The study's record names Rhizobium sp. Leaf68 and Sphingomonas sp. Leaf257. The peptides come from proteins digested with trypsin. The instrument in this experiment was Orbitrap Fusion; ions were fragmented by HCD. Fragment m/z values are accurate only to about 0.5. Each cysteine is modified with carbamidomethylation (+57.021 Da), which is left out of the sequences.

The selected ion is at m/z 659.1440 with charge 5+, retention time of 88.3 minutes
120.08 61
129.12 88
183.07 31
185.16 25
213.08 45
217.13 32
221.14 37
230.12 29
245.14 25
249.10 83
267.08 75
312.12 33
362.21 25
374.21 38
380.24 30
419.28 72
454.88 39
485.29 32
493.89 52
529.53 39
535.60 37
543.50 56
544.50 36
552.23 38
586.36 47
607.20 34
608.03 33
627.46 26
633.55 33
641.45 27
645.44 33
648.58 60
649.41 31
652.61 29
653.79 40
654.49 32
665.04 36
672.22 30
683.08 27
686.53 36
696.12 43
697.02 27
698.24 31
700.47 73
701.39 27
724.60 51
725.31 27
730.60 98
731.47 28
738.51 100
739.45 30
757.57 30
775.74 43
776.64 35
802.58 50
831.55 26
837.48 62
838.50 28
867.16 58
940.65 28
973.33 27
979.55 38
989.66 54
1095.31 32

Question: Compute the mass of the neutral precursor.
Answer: Multiplying (m/z − 1.00728) by 5 gives a neutral mass of 3290.684 Da.

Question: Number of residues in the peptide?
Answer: 29 residues in total.

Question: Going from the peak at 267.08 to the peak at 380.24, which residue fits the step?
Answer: The peaks are 113.16 apart, matching leucine or isoleucine (L/I) with residue mass 113.08.

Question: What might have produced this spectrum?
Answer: EHLGKPLTQVPDPFEKFDSFAAHNNALLR
Certainty: almost certain, 99%

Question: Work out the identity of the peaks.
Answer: y5 (586.36), y6 +N (700.47), y7 +H (837.48), y9 +AA (979.55), y14 2+ (802.58), y14 3+ (535.60), y15 2+ +E (867.16), y16 2+ +F (940.65), y16 3+ (627.46), y19 2+ +PDP (1095.31), y19 3+ (730.60), b2 +EH (267.08), b3 +L (380.24), b2-H2O (249.10), b3-H2O (362.21), y20-H2O 3+ or b7-H2O (757.57), Imm-F (120.08), y6 13C (701.39), y7 13C (838.50)

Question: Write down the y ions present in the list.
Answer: y5, y6, y7, y9, y14, y15, y16 and y19.

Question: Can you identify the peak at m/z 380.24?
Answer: The annotation at m/z 380.24 is b3, which stands for the first 3 residues (EHL), charge 1+.

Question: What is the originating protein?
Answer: Lysine--tRNA ligase (lysS, A0ABU5LRA8, Sphingomonas sanguinis), residues 102 to 130.

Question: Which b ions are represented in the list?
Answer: b2 and b3.